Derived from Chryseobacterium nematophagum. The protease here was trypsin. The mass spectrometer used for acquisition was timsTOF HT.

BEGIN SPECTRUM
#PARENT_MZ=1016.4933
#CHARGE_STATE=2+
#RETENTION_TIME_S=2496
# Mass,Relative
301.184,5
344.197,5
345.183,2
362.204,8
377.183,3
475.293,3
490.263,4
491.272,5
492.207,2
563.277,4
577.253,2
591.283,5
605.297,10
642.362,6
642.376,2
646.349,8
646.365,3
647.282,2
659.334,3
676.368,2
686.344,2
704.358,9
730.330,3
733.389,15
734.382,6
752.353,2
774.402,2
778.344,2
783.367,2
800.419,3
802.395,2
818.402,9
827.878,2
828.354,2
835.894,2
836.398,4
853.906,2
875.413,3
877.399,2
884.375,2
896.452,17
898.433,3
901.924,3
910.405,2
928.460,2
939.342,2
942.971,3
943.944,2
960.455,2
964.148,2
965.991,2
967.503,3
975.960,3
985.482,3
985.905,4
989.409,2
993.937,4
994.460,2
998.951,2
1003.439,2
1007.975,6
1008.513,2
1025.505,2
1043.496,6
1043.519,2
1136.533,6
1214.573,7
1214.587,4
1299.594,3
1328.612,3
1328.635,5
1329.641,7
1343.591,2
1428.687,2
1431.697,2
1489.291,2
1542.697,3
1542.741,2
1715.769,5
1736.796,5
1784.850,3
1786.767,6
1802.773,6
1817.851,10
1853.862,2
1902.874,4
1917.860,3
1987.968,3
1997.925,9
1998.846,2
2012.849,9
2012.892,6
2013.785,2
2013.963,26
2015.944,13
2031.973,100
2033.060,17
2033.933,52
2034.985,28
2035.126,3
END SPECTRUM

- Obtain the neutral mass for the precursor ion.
  Multiplying (m/z − 1.00728) by 2 gives a neutral mass of 2030.972 Da.

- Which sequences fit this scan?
  ITFQDVNGNFYSGNINTK
ID confidence: 0.99

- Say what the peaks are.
  b3-H2O 344.197, y3-NH3 345.183, b3 362.204, internal TFQ 377.183, y4 475.293, b4 490.263, internal TFQD 492.207, b5 605.297, y6 646.349, a6 676.368, b6-H2O 686.344, b6 704.358, y7 733.389, b7 818.402, y15++ 835.894, y15++ isotope 836.398, b8 875.413, y8 896.452, parent-NH3++ 1007.975, y9-H2O 1025.505, y9 1043.519, b10 1136.533, y11 1214.573, b11 1299.594, y12 1328.612, y14 1542.697, b16 1784.850, y16 1817.851, parent 2031.973

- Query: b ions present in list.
  b3, b4, b5, b6, b7, b8, b10, b11 and b16.

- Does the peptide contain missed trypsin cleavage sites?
  No missed sites.

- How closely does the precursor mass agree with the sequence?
  +1.1 ppm, based on a calculated m/z of 1016.4922.

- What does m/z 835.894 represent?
  m/z 835.894 = y15++; the last 15 residues (QDVNGNFYSGNINTK), charge 2+.